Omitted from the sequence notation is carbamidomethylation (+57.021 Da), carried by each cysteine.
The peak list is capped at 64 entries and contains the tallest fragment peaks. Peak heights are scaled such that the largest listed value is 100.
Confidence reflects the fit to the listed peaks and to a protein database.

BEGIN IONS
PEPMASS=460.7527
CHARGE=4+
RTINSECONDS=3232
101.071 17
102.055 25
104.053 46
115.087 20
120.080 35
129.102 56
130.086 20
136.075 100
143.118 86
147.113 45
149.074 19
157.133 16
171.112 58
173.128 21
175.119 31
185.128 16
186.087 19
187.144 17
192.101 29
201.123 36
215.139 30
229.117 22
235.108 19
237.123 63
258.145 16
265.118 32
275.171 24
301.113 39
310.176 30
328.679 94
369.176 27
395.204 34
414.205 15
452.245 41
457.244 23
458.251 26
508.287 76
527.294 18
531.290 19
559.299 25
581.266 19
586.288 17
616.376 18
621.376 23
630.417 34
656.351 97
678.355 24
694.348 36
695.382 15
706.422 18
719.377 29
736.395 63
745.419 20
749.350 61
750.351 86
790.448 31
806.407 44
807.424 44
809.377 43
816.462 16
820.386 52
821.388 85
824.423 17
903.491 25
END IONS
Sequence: AADRIPAEISAEEIAKR
Posterior probability: 90%
Also possible: n/a
Chemical formula: C78H134N24O27
Share of listed intensity explained: 14%
Cleavages seen: 9 of 16
Source protein: Ribonuclease R (rnr, A0A415NB75)
Location: 243-259
Protein's organism: Bacteroides intestinalis
Fragment assignments: 806.407 = b8-H2O; 452.245 = y8 2+; 175.119 = y1; 903.491 = y8; 102.055 = imm(E); 678.355 = b7-NH3; 115.087 = a2; 745.419 = y6; 616.376 = y5; 527.294 = b5; 824.423 = b8; 816.462 = y7; 695.382 = b7; 414.205 = b4

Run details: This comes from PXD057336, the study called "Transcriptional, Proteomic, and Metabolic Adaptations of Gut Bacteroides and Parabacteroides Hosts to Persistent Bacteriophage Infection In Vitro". Digest: trypsin. Note that the data were acquired on Orbitrap Exploris 480 with HCD fragmentation.